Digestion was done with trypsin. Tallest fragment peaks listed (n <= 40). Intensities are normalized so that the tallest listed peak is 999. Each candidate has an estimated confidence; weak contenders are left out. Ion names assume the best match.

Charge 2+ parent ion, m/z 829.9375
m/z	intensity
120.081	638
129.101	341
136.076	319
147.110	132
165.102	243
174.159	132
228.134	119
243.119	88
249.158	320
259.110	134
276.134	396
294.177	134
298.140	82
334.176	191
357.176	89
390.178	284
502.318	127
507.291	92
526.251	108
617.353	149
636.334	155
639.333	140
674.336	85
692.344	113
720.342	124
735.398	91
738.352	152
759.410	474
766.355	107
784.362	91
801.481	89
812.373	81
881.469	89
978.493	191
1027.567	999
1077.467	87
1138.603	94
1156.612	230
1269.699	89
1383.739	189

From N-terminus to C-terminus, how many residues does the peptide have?
A total of 14 residues.

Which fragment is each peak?
y1 = 147.110, y4 = 502.318, y5 = 617.353, y7 = 801.481, y9 = 1027.567, y10 = 1156.612, y11 = 1269.699, b2 = 276.134, b3 = 390.178, b12 = 1383.739, y10-H2O = 1138.603, b2-NH3 = 259.110, NL internal = 228.134, PEA internal = 298.140, NLE internal = 357.176, PEAID internal = 526.251, PEAIDL internal = 639.333, imm F = 120.081

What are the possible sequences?
FQNLEPEAIDLLEK, very high, 99%

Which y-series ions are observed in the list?
y1, y4, y5, y7, y9, y10 and y11.

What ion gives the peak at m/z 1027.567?
The ion y9 accounts for m/z 1027.567: the last 9 residues (PEAIDLLEK), charge 1+.

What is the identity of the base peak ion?
m/z 1027.567 is due to y9, that is, the last 9 residues (PEAIDLLEK), charge 1+.

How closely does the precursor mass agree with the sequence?
The calculated value is m/z 829.9354, and the resulting error is +2.5 ppm.